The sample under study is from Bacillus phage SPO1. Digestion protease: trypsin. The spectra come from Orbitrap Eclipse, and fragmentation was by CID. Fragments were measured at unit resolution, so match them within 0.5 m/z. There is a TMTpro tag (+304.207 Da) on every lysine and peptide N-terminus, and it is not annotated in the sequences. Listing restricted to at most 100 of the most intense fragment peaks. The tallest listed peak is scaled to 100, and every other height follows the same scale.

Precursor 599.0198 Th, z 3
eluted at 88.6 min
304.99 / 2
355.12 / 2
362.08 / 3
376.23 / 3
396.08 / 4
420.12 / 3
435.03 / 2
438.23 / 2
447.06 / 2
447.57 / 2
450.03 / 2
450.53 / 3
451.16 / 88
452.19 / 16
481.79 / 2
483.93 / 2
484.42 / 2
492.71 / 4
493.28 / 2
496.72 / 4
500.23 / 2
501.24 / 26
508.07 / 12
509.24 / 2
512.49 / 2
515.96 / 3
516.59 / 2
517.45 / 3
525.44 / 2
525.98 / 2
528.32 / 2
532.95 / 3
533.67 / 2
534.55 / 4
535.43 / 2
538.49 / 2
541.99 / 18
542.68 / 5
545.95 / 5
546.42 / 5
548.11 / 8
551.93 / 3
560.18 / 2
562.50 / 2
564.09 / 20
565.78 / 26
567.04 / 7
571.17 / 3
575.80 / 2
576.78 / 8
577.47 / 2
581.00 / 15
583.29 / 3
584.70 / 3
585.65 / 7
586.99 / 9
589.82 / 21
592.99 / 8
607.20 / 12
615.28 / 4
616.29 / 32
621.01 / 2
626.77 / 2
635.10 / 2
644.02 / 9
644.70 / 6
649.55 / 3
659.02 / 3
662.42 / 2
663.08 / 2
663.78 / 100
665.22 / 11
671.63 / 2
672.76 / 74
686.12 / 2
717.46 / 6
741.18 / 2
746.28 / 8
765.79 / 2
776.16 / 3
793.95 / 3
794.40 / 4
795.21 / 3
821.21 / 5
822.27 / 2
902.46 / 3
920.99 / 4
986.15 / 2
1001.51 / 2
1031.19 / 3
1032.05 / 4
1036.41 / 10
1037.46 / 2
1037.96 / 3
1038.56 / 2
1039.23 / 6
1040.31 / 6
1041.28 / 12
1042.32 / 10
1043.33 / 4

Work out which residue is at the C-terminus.
K, that is, lysine.

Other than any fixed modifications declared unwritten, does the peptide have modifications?
No modifications to list.

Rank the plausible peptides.
AATPEQVETIK
ID confidence: very strong

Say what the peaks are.
y1+ (451.16), y2+ (564.09), y3+ (665.22), y4+ (794.40), b3+ (548.11), b7+ (1001.51), b7++ (501.24), b8++ (565.78), b9++ (616.29), b10++ (672.76), b9-H2O++ (607.20), b10-H2O++ (663.78), precursor-H2O+++ (592.99), y1+ isotope (452.19)

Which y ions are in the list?
y1, y2, y3 and y4.

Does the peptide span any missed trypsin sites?
No missed sites.

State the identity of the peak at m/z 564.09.
Ion: y2+. m/z: 564.09. Corresponds to the last 2 residues (IK), charge 1+.

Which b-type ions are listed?
b3, b7, b8, b9 and b10.